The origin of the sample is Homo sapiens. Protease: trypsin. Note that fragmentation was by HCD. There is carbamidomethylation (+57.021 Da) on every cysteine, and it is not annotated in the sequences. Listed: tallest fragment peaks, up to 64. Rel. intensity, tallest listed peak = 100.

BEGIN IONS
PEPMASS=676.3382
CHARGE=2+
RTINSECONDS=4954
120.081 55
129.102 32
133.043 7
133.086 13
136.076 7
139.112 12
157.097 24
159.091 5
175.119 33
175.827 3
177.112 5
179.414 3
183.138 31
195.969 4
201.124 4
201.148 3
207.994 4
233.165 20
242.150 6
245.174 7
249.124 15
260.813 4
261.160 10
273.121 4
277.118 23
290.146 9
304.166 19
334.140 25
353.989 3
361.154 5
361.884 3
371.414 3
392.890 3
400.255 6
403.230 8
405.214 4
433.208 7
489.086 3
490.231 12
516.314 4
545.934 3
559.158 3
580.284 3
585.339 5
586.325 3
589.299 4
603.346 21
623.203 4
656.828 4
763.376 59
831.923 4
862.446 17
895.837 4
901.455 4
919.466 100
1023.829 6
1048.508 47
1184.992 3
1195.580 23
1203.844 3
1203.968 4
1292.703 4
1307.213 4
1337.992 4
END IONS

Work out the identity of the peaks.
120.081 is immonium F, 129.102 is a1, 133.043 is immonium C(cam), 157.097 is b1, 175.119 is y1, 201.124 is SL internal, 249.124 is FE-CO internal, 273.121 is y2-NH3, 277.118 is FE internal, 290.146 is y2, 304.166 is b2, 334.140 is FEG internal, 361.154 is CSL internal, 403.230 is y3, 405.214 is a3, 433.208 is b3, 490.231 is b4, 516.314 is y4, 585.339 is y5-H2O, 586.325 is y5-NH3, 589.299 is b5, 603.346 is y5, 763.376 is y6, 862.446 is y7, 901.455 is y8-H2O, 919.466 is y8, 1048.508 is y9, 1195.580 is y10

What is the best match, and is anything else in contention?
[+43.0058]-LFEGVCSLLDR
Estimated confidence: 0.99

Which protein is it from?
Neurobeachin-like protein 2 (NBEAL2, Q6ZNJ1), residues 1549 to 1559.

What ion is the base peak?
mz=919.466; ion=y8; description=the last 8 residues (GVCSLLDR), charge 1+